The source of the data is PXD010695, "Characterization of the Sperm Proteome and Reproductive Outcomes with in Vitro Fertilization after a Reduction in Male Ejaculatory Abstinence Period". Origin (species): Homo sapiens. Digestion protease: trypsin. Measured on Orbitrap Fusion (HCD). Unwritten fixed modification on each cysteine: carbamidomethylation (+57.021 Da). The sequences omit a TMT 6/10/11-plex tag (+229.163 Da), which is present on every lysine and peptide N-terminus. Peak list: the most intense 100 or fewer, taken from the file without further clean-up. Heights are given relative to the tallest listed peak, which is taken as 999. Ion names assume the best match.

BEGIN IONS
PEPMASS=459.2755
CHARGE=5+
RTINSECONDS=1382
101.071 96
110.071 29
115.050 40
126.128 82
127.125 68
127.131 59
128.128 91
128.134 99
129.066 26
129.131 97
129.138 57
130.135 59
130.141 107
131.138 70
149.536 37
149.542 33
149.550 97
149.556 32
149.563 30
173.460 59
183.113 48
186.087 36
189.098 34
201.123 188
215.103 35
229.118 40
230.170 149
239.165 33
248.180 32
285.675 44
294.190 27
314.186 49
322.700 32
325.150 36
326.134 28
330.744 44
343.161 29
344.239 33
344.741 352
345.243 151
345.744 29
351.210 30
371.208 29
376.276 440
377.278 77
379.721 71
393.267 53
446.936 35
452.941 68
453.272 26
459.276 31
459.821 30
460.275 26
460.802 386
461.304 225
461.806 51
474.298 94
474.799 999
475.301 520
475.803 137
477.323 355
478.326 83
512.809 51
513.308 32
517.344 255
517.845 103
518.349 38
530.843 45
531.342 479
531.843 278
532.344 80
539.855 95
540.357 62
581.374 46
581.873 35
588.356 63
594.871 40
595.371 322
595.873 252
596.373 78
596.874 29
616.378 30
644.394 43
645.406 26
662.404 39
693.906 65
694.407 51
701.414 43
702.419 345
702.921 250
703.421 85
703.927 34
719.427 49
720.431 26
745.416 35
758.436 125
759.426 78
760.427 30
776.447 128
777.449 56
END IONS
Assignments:
- 376.28: y1 +K
- 477.32: y2 +T
- 239.17: y2(2+)
- 662.40: y4 +GQ
- 719.43: y5 +G
- 776.45: y6 +G
- 344.74: b2(2+) +TK
- 393.27: b3(2+) +P
- 474.80: b4(2+) +Y
- 531.34: b5(2+) +I
- 595.37: b6(2+) +Q
- 702.42: b8(2+) +VD
- 588.36: y3-NH3
- 294.19: y3-H2O(2+)
- 644.39: y4-H2O
- 322.70: y4-H2O(2+)
- 701.41: y5-H2O
- 351.21: y5-H2O(2+)
- 758.44: y6-H2O
- 759.43: y6-NH3
- 379.72: y6-H2O(2+)
- 745.42: y12-H2O(2+)
- 693.91: b8-NH3(2+)
- 459.28: precursor(5+)
- 115.05: int(GG)
- 186.09: int(GQ)
- 201.12: int(DI-CO)
- 215.10: int(VD)
- 229.12: int(DI)
- 343.16: int(QVD)
- 101.07: imm Q
- 230.17: tag ion
- 126.13: reporter ion
- 127.13: reporter ion
- 127.13: reporter ion
- 128.13: reporter ion
- 128.13: reporter ion
- 129.13: reporter ion
- 129.14: reporter ion
- 130.14: reporter ion
- 130.14: reporter ion
- 131.14: reporter ion
- 345.24: b2(2+) isotope
- 345.74: b2(2+) 2nd isotope
- 377.28: y1 isotope
- 475.30: b4(2+) isotope
- 475.80: b4(2+) 2nd isotope
- 478.33: y2 isotope
- 531.84: b5(2+) isotope
- 532.34: b5(2+) 2nd isotope
- 595.87: b6(2+) isotope
- 596.37: b6(2+) 2nd isotope
- 596.87: b6(2+) 3rd isotope
- 694.41: b8-NH3(2+) isotope
- 702.92: b8(2+) isotope
- 703.42: b8(2+) 2nd isotope
- 703.93: b8(2+) 3rd isotope
- 720.43: y5 isotope
- 760.43: y6-NH3 isotope
- 777.45: y6 isotope
Leading candidate: TKPYIQVDIGGGQTK, 0.99
Modifications: only the fixed ones
Elemental formula: C95[13C]12H177N22[15N]3O29
Calculated mass: 2291.3458 Da
Explained intensity: 76%
Bonds covered: 11 of 14
Protein's organism: Homo sapiens
Precursor neutral mass: 2291.341 Da
Order taken from the database: T1-K2, V7-D8, G12-Q13